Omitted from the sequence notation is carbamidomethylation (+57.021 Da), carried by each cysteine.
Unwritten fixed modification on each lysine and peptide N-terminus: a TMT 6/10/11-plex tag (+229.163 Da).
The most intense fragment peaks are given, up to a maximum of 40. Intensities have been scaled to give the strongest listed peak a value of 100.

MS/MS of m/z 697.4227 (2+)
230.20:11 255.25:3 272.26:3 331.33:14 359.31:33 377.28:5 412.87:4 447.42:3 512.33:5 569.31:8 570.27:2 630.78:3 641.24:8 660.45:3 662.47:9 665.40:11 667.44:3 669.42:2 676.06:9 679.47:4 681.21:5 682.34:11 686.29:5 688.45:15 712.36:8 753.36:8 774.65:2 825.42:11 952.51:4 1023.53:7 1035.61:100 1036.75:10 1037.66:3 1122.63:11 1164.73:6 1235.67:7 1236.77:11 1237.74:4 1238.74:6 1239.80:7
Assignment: EPILAAQAVPR (confidence 99%)
Mods: only the fixed ones
Calculated mass: 1392.8292 Da
Error: +1.2 ppm
Explained intensity: 68%
Protein match: N-alpha-acetyltransferase 80 (Naa80, Q9R123)
Protein's organism: Mus musculus
Order not fixed by the main ion series: P2-I3, A6-Q7, P10-R11
Annotated peaks: 1035.61 y10 | 359.31 b1 | 688.45 precursor-18^2 | 331.33 a1 | 1122.63 b9 | 825.42 y8 | 665.40 b4-17 | 682.34 b4 | 1036.75 y10 iso1 | 569.31 b3 | 753.36 b5 | 712.36 y7 | 641.24 y6 | 1023.53 b8 | 952.51 b7 | 272.26 y2

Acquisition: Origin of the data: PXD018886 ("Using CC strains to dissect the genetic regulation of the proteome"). Sample organism: Mus musculus. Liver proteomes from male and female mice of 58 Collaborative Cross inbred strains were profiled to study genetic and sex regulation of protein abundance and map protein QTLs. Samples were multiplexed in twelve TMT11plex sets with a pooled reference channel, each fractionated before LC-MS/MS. Experimental condition: material: liver; strain: Collaborative Cross inbred strains (mixed); mixed: 10 Collaborative Cross mice of both sexes plus pooled reference channel. Protease for the digest: trypsin. MS2 spectra: CID, acquired on Orbitrap Fusion Lumos. The fragment scans are low resolution (about ±0.5 m/z).